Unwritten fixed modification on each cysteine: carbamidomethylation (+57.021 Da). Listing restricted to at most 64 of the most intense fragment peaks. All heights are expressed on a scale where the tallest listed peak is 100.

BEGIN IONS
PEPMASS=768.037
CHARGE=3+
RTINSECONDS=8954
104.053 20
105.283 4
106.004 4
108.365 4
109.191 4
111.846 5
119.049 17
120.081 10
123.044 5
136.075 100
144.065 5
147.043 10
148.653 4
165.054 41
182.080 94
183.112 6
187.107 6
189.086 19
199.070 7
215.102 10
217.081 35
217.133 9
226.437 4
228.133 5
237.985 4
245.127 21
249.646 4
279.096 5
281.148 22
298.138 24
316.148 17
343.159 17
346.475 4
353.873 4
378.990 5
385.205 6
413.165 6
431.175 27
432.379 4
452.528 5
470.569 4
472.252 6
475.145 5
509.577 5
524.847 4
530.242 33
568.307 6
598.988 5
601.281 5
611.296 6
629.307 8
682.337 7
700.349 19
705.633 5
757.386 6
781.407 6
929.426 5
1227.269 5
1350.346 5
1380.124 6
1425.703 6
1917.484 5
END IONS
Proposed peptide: DTVDVVAVNDPFINIDYMVY
Match confidence: fairly high, 90%
Calculated mass: 2301.0875 Da | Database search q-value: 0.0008
Fragment ions: 182.080: y1 | 281.148: y2 | 217.081: b2 | 316.148: b3 | 431.175: b4 | 530.242: b5 | 629.307: b6 | 700.349: b7 | 199.070: b2-H2O | 298.138: b3-H2O | 413.165: b4-H2O | 611.296: b6-H2O | 682.337: b7-H2O | 781.407: b8-H2O | 189.086: a2 | 187.107: internal VD-CO | 215.102: internal VD | 217.133: internal PF-CO | 228.133: internal IN | 245.127: internal PF | 279.096: internal DY | 343.159: internal NID | 385.205: internal DVVA | 472.252: internal PFIN | 104.053: M immonium | 120.081: F immonium | 136.075: Y immonium

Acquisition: Sample: Brugia malayi. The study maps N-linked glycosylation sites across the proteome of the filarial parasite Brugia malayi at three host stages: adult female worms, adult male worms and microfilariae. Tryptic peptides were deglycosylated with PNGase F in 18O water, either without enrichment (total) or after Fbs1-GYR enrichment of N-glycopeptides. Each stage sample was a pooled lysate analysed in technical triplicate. Digested with trypsin. MS2 spectra: HCD, acquired on Q Exactive.